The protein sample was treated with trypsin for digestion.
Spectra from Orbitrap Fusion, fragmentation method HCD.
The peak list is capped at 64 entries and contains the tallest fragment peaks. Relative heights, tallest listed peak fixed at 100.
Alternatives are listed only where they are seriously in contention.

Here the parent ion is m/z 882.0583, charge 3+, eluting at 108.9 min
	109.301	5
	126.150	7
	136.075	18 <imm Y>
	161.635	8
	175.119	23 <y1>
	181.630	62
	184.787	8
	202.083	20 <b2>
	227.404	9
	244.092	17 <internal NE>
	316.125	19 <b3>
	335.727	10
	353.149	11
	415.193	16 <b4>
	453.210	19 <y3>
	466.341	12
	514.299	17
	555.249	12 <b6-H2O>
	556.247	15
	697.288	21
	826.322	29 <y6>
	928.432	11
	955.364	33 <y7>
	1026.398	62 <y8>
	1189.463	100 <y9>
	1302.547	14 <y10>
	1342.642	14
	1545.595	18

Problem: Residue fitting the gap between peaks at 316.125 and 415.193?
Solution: Delta = 99.068; match: valine (V) (residue mass 99.068).

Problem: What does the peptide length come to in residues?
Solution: It has 23 residues.

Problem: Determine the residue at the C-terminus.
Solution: That is arginine (R).

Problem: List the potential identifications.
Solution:
1. SNNVSAVNEALNEIYAEEEDYDR: secure

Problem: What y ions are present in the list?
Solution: y1, y3, y6, y7, y8, y9 and y10.

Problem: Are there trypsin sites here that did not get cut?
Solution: It has none.

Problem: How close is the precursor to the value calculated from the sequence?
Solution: Referenced to the computed m/z of 882.0597, the error is -1.6 ppm.